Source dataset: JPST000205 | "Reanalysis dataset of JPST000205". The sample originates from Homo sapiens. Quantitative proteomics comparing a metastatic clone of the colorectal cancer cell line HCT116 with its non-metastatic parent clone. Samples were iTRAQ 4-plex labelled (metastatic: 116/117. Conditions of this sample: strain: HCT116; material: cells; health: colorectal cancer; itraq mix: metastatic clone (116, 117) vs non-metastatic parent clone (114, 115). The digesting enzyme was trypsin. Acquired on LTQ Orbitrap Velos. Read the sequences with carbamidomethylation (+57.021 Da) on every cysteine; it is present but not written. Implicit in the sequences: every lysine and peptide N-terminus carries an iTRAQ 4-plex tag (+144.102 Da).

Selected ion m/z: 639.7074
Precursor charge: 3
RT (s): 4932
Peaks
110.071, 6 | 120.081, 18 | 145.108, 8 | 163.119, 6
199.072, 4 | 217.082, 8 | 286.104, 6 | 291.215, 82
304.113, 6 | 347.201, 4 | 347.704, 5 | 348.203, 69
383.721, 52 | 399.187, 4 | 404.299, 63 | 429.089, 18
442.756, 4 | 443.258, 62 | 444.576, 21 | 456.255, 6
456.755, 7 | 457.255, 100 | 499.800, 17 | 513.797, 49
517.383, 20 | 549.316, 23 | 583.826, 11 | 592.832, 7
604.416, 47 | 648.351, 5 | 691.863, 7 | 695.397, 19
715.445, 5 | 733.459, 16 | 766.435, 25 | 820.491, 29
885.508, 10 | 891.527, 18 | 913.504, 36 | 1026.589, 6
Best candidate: KYDAFLASESLIK (99%)
Molecular formula: C81[13C]9H145N18[15N]3O24 | Calculated monoisotopic mass: 1916.0984 Da | Cleavages seen: 10 of 12 | Protein: Large ribosomal subunit protein uL1 (RPL10A, P62906) | Protein positions: 106-118 | Taxon: Homo sapiens | Precursor neutral mass: 1916.100 Da | Order not shown by the fragments: K1-D3
Ion assignments: b5++ = 457.255, y1 = 291.215, b3++ = 348.203, y2 = 404.299, b4++ = 383.721, b6++ = 513.797, y4 = 604.416, b5 = 913.504, y6 = 820.491, b4 = 766.435, b7++ = 549.316, y3 = 517.383, b3 = 695.397, y7 = 891.527, imm(F) = 120.081, y5 = 733.459, b8-H2O++ = 583.826, a5 = 885.508, internal-SE = 217.082, cleaved tag = 145.108, b8++ = 592.832, b10-H2O++ = 691.863, internal-SES-H2O = 286.104, internal-SES = 304.113, b6 = 1026.589, y5-H2O = 715.445, b9-H2O++ = 648.351, internal-SE-H2O = 199.072